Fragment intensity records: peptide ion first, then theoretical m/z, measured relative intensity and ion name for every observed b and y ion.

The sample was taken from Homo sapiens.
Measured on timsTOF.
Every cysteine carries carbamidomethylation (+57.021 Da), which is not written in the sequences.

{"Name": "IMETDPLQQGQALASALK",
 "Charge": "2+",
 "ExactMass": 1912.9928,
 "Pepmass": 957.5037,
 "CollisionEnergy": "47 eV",
 "MZ": [1324.758,1114.621,1056.503,986.563,928.444,858.504,801.483,800.386,673.424,602.387,590.249,489.303,418.266,374.174,331.234,260.197],
 "rel": [150,261,350,344,50,305,394,311,405,355,999,194,216,333,466,439],
 "ion": ["y13","y11","b9","y10","b8","y9","y8","b7","y7","y6","b5","y5","y4","b3","y3","y2"]}

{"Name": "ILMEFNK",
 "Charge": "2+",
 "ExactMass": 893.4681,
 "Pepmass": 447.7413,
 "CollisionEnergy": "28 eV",
 "MZ": [781.391,668.307,537.267,408.224,261.156],
 "rel": [587,999,326,642,326],
 "ion": ["y6","y5","y4","y3","y2"]}

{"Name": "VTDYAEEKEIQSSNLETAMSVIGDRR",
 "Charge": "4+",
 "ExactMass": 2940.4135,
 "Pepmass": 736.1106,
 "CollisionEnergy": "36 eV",
 "MZ": [1232.111,1132.071,1067.550,1065.474,1003.502,938.981,918.929,882.439,818.410,774.894,731.378,715.421,679.293,674.356,617.814,616.353,467.250,446.247,331.220,316.150],
 "rel": [271,390,794,245,582,384,172,423,681,668,344,450,549,536,609,417,284,404,556,999],
 "ion": ["y22²⁺","y20²⁺","y19²⁺","b9","y18²⁺","y17²⁺","b16²⁺","y16²⁺","y15²⁺","y14²⁺","y13²⁺","y6","b6","y12²⁺","y11²⁺","y5","y8²⁺","y3","y2","b3"]}

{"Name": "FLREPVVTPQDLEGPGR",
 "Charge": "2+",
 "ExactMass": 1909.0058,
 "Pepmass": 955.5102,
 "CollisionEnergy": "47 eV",
 "MZ": [1493.759,841.493,743.368,742.425,628.341,546.303,515.257,386.215],
 "rel": [410,749,999,303,232,972,714,616],
 "ion": ["y14","b7","y7","b6","y6","b4","y5","y4"]}

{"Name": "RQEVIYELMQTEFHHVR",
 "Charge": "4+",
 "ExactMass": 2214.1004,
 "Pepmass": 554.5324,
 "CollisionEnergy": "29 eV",
 "MZ": [1053.522,1031.552,925.464,918.468,824.416,795.380,789.425,713.848,696.353,649.327,626.362,592.785,548.305,527.265,513.278,414.210],
 "rel": [500,422,344,431,422,603,474,612,698,836,405,749,448,999,715,775],
 "ion": ["y8","b8","y7","b7","y6","y12²⁺","b6","y11²⁺","b11²⁺","y10²⁺","b5","y9²⁺","y4","y8²⁺","b4","b3"]}

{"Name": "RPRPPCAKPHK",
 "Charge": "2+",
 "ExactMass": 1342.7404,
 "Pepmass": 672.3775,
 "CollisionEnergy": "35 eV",
 "MZ": [1187.647,1090.594,963.531,934.493,764.398,580.357,509.319,410.262,381.224,284.172,254.161],
 "rel": [286,350,757,216,763,248,496,344,363,999,528],
 "ion": ["y10","y9","b8","y8","b6","y5","y4","b3","y3","y2","b2"]}

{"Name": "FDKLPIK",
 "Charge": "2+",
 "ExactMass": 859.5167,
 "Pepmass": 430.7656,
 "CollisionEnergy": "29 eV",
 "MZ": [714.419,713.456,601.334,598.429,504.282,470.334,357.250,263.103,260.197],
 "rel": [460,959,779,579,490,939,809,350,999],
 "ion": ["b6","y6","b5","y5","b4","y4","y3","b2","y2"]}

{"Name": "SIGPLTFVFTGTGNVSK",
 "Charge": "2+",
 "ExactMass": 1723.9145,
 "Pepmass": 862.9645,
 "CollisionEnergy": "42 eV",
 "MZ": [1467.784,1370.731,1257.647,1156.600,1009.531,910.463,815.466,763.394,716.398,662.347,605.325,569.329,504.278,468.282,258.145],
 "rel": [419,476,323,466,999,866,228,666,580,457,247,561,647,961,590],
 "ion": ["y14","y13","y12","y11","y10","y9","b8","y8","b7","y7","y6","b6","y5","b5","b3"]}

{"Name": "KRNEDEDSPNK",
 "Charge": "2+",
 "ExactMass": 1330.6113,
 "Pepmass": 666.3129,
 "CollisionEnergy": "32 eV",
 "MZ": [974.417,887.385,689.310,643.316,445.241,261.156],
 "rel": [451,569,902,215,999,666],
 "ion": ["b8","b7","y6","b5","y4","y2"]}

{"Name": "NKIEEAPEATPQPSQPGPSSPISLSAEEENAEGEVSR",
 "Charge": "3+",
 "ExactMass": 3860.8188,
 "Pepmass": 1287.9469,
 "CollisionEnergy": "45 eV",
 "MZ": [1406.603,1308.643,1121.527,990.449,861.406,747.363],
 "rel": [285,366,562,473,999,428],
 "ion": ["y13","b12","y22²⁺","y9","y8","y7"]}

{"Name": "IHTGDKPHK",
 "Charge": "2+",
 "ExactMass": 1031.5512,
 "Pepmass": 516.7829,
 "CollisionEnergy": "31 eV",
 "MZ": [919.474,782.416,749.394,681.368,652.341,509.319,381.224,352.198,251.150],
 "rel": [265,414,331,337,834,999,281,618,397],
 "ion": ["y8","y7","b7","y6","b6","y4","y3","b3","b2"]}

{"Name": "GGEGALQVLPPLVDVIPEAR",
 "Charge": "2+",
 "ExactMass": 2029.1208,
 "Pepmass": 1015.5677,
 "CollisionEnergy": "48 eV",
 "MZ": [1545.900,1417.841,1318.773,1205.689,1108.636,1011.583,825.446,799.431,712.362,684.404,613.294,585.336,485.235,472.251,372.151],
 "rel": [161,106,50,318,267,278,383,217,383,91,293,278,999,202,323],
 "ion": ["y14","y13","y12","y11","y10","y9","b9","y7","b8","y6","b7","y5","b6","y4","b5"]}

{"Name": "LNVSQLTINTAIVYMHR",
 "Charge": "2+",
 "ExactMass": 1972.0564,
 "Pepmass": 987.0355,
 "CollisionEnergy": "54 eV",
 "MZ": [1431.778,1318.694,1217.646,1104.562,990.519,889.471,756.425,705.350,655.377,606.282,542.293,443.218,414.235,327.203,228.134],
 "rel": [578,422,403,752,312,431,211,999,651,779,513,376,596,779,174],
 "ion": ["y12","y11","y10","y9","y8","y7","b7","y5","b6","y4","b5","y3","b4","b3","b2"]}

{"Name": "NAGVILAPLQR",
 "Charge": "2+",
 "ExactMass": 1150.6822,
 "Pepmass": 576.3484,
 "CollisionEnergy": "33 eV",
 "MZ": [1037.647,966.609,909.588,810.520,697.436,639.382,584.352,568.345,513.314,455.261,416.262,342.177,243.109],
 "rel": [35,112,252,999,347,189,428,260,568,361,140,266,456],
 "ion": ["y10","y9","y8","y7","y6","b7","y5","b6","y4","b5","y3","b4","b3"]}